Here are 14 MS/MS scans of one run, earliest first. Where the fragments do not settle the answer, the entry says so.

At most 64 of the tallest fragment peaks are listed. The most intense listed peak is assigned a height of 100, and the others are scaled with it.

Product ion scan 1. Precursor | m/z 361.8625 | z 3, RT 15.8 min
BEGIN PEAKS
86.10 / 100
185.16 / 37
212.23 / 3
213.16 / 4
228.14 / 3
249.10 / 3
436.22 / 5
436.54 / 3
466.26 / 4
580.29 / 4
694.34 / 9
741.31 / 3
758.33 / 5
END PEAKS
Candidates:
#1 IVINNHMSR 0.60
Fragment matches:
BEGIN PEAKS
86.10 / 100 <imm. L/I>
185.16 / 37 <a(2)>
212.23 / 3 <?>
213.16 / 4 <b(2)>
228.14 / 3 <internal-IN>
249.10 / 3 <?>
436.22 / 5 <y(7)^2>
436.54 / 3 <?>
466.26 / 4 <?>
580.29 / 4 <?>
694.34 / 9 <?>
741.31 / 3 <y(6)-NH3>
758.33 / 5 <y(6)>
END PEAKS

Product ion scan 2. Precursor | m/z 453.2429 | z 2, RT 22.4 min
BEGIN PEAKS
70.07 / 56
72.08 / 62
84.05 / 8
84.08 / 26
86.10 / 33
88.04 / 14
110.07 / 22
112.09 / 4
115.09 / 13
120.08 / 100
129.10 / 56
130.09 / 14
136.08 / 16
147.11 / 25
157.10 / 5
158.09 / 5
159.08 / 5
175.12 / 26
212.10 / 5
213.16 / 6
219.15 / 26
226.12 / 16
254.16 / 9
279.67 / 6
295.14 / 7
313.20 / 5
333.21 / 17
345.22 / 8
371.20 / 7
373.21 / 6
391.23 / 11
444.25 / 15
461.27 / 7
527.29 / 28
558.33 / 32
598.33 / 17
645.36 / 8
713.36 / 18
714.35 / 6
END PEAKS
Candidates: no reliable match

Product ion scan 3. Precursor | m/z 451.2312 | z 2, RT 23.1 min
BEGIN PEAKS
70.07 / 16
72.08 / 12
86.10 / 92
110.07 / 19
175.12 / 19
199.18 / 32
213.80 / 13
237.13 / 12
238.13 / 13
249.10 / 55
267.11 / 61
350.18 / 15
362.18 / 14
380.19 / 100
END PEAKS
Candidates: unidentified

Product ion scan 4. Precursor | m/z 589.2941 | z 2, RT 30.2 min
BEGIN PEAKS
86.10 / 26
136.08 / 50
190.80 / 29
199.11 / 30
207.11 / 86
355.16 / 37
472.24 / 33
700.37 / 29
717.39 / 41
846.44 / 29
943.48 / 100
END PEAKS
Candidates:
#1 AYPEQLSGGQK 0.70
Fragment matches:
BEGIN PEAKS
86.10 / 26 <imm. L/I>
136.08 / 50 <imm. Y>
190.80 / 29 <?>
199.11 / 30 <?>
207.11 / 86 <a(2)>
355.16 / 37 <internal-PEQ>
472.24 / 33 <y(9)^2>
700.37 / 29 <y(7)-NH3>
717.39 / 41 <y(7)>
846.44 / 29 <y(8)>
943.48 / 100 <y(9)>
END PEAKS

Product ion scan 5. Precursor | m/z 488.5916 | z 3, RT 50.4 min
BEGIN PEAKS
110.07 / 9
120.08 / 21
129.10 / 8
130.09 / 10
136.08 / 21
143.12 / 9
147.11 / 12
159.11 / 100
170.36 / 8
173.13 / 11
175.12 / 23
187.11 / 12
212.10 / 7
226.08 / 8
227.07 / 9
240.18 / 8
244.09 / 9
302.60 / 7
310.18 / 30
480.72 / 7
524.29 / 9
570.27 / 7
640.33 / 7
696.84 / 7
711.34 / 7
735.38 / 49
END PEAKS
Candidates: no reliable match

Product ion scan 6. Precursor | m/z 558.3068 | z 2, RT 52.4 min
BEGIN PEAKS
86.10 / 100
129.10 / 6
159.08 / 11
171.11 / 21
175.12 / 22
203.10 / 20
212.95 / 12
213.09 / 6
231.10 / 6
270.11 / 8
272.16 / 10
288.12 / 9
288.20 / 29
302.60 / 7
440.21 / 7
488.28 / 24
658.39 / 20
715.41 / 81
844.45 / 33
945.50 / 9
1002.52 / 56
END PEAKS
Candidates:
#1 [Acetyl]-KTAALEGDIR 0.75
Fragment matches:
BEGIN PEAKS
86.10 / 100 <imm. L/I>
129.10 / 6 <?>
159.08 / 11 <?>
171.11 / 21 <b(1)>
175.12 / 22 <y(1)>
203.10 / 20 <?>
212.95 / 12 <?>
213.09 / 6 <?>
231.10 / 6 <?>
270.11 / 8 <?>
272.16 / 10 <b(2)>
288.12 / 9 <?>
288.20 / 29 <y(2)>
302.60 / 7 <?>
440.21 / 7 <?>
488.28 / 24 <?>
658.39 / 20 <?>
715.41 / 81 <?>
844.45 / 33 <y(8)>
945.50 / 9 <y(9)>
1002.52 / 56 <?>
END PEAKS

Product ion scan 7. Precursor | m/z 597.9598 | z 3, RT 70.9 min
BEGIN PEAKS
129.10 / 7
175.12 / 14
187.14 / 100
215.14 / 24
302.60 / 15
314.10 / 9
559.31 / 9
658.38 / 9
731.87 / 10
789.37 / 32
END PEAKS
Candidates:
#1 TLDSEITEITENRDR 0.60
Fragment matches:
BEGIN PEAKS
129.10 / 7 <?>
175.12 / 14 <y(1)>
187.14 / 100 <a(2)>
215.14 / 24 <b(2)>
302.60 / 15 <?>
314.10 / 9 <?>
559.31 / 9 <?>
658.38 / 9 <?>
731.87 / 10 <y(12)^2>
789.37 / 32 <y(13)^2>
END PEAKS

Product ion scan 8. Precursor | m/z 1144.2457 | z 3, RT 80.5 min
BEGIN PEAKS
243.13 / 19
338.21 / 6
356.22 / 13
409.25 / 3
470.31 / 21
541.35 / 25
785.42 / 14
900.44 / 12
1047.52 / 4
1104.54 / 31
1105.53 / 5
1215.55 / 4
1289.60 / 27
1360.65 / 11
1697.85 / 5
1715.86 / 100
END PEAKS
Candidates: not identified

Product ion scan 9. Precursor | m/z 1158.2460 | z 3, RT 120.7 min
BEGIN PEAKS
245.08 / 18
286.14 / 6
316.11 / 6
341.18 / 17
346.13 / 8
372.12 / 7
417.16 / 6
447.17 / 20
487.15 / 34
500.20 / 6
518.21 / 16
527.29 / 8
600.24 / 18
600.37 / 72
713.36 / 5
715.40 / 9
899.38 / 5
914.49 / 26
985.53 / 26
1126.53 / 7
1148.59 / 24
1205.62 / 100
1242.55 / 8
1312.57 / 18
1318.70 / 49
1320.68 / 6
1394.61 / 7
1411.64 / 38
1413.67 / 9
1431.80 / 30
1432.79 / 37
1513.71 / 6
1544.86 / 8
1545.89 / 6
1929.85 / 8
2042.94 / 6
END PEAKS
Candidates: no confident match

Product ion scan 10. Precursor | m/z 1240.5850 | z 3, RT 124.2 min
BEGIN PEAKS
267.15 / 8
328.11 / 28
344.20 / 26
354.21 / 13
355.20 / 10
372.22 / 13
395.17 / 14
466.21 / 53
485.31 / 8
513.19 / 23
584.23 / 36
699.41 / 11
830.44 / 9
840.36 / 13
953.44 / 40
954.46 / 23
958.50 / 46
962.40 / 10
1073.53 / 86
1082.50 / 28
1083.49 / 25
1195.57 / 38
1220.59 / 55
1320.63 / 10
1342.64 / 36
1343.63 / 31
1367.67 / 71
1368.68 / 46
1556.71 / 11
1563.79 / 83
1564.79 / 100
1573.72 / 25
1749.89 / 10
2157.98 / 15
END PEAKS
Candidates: not identified

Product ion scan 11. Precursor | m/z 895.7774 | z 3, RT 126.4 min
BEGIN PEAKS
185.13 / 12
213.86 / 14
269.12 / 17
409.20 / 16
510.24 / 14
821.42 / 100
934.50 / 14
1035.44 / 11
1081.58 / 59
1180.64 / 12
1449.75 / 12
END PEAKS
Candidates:
#1 ALDDATAETM[Oxidation]LAQGTVFIPTLTMMK 0.90
Fragment matches:
BEGIN PEAKS
185.13 / 12 <b(2)>
213.86 / 14 <?>
269.12 / 17 <?>
409.20 / 16 <y(3)>
510.24 / 14 <y(4)>
821.42 / 100 <y(7)>
934.50 / 14 <y(8)>
1035.44 / 11 <b(10)>
1081.58 / 59 <y(9)>
1180.64 / 12 <y(10)>
1449.75 / 12 <y(13)-NH3>
END PEAKS

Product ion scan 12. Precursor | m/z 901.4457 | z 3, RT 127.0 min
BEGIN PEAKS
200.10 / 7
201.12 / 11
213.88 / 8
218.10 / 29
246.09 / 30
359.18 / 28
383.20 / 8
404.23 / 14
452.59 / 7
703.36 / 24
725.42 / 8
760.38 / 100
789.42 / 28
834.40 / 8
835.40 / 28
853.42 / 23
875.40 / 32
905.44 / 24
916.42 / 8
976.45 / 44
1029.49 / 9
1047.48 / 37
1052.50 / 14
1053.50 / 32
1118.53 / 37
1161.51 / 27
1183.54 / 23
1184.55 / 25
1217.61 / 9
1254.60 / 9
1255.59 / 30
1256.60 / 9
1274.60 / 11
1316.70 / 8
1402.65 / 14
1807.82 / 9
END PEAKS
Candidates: no confident match
A peptide near this m/z would explain some peaks: NMITGAAQMDGAILVVAATDGPMAQTR (3+), giving 246.09 is b(2), 359.18 is b(3), 404.23 is y(3), 703.36 is y(6), 760.38 is y(7), 875.40 is y(8), 976.45 is y(9), 1047.48 is y(10), 1118.53 is y(11), 1161.51 is b(12)

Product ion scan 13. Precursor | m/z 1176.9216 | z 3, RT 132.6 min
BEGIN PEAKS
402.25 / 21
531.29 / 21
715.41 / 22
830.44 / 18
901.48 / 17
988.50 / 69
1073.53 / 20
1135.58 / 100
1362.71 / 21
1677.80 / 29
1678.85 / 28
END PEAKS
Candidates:
#1 DLYEKPNNVFVAGFIGSPAM[Oxidation]NLFSADLAEGGIR 0.90
Fragment matches:
BEGIN PEAKS
402.25 / 21 <y(4)>
531.29 / 21 <y(5)>
715.41 / 22 <y(7)>
830.44 / 18 <y(8)>
901.48 / 17 <y(9)>
988.50 / 69 <y(10)>
1073.53 / 20 <b(9)>
1135.58 / 100 <y(11)>
1362.71 / 21 <y(13)>
1677.80 / 29 <y(16)>
1678.85 / 28 <?>
END PEAKS

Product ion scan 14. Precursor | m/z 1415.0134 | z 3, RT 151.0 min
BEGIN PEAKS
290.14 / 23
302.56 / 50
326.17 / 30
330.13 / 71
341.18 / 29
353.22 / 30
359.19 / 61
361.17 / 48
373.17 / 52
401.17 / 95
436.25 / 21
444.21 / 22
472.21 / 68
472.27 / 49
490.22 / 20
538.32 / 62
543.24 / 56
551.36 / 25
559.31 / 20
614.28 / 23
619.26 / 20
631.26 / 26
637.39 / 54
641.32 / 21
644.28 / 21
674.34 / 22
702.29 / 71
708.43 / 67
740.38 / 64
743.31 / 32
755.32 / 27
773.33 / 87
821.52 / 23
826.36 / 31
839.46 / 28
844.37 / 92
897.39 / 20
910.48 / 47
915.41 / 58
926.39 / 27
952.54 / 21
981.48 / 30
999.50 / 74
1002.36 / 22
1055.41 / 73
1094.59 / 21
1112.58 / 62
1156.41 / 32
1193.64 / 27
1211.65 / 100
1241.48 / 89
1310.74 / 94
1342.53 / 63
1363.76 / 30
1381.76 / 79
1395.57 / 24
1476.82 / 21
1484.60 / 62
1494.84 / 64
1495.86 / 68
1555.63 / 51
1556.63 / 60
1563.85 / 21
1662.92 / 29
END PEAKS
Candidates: no confident match

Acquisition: The sample comes from Microbacterium sp. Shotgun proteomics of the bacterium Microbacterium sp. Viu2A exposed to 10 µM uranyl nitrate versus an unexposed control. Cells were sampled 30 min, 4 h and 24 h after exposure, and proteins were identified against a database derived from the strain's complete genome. Sample conditions: strain: Viu2A. Cleavage enzyme: trypsin. The measurements were made on Q Exactive HF.